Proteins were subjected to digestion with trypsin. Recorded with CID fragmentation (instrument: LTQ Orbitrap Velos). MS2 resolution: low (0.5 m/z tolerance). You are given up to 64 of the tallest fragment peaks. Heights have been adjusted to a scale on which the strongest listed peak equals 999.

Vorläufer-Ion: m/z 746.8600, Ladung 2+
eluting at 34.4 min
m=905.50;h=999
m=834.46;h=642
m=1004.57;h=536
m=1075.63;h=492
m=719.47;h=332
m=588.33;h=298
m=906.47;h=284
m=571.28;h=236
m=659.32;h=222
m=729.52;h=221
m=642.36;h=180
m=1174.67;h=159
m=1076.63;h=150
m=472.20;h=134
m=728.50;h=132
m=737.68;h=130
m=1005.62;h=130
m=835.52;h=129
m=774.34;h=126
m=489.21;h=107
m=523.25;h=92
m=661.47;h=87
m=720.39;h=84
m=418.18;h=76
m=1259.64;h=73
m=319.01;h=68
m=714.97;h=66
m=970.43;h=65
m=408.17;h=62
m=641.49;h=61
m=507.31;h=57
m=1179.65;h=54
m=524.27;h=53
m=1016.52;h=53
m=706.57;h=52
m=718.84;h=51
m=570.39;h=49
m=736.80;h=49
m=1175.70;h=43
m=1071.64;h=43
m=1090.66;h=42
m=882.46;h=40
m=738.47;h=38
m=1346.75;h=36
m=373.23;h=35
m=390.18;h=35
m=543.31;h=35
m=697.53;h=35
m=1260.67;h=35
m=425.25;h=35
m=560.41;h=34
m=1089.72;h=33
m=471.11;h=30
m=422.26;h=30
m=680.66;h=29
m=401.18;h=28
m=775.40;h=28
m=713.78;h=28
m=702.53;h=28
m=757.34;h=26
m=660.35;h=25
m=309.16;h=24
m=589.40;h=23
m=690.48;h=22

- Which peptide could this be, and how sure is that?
  * GNM[Oxidation]VAVADPVTGMSK	99%

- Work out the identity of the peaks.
  y4 422.26; y5 523.25; y7 719.47; y8 834.46; y9 905.50; y10 1004.57; y11 1075.63; y12 1174.67; y13++ 661.47; b4 418.18; b5 489.21; b6 588.33; b7 659.32; b8 774.34; b10 970.43; b11 1071.64; b13 1259.64; b14 1346.75; b4-NH3 401.18; b5-NH3 472.20; b6-H2O 570.39; b6-NH3 571.28; b7-H2O 641.49; b7-NH3 642.36; b8-NH3 757.34; a4 390.18; a6 560.41; parent-H2O++ 737.68; b6 isotope 589.40; b7 isotope 660.35; y7 isotope 720.39; b8 isotope 775.40; y8 isotope 835.52; y9 isotope 906.47; y10 isotope 1005.62; y11 isotope 1076.63; y12 isotope 1175.70; b13 isotope 1260.67

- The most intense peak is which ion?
  Identity of m/z 905.50: y9 - the last 9 residues (ADPVTGMSK), charge 1+.

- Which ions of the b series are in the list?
  b4, b5, b6, b7, b8, b10, b11, b13 and b14.